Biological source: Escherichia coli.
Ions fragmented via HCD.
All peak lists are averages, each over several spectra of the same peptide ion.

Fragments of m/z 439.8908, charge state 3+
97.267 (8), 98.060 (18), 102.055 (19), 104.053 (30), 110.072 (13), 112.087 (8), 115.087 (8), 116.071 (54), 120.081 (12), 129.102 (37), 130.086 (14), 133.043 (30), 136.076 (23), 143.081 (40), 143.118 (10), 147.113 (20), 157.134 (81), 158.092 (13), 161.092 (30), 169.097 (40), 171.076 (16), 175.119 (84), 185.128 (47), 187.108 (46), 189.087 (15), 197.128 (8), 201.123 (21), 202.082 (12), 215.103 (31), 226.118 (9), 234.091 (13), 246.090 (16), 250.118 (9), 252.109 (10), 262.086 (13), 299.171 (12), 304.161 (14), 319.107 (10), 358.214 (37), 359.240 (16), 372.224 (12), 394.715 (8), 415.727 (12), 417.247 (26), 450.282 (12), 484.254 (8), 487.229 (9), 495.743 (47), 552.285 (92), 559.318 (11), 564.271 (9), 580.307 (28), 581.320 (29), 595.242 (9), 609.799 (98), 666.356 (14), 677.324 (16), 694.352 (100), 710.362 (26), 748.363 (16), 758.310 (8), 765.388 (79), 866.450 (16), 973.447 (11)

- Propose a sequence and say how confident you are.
  VDIC[Carbamidomethyl]DRAELAR
Assignment confidence: high

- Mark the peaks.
  imm E (102.055), imm R-NH3 (112.087), imm C(cam) (133.043), y1-NH3 (158.092), y1 (175.119), a2 (187.108), b2 (215.103), y6 2+ (358.214), y3 (359.240), y7 2+ (415.727), y8-NH3 2+ (487.229), y8 2+ (495.743), y9 2+ (552.285), y5 (559.318), y10 2+ (609.799), y8-NH3 (973.447)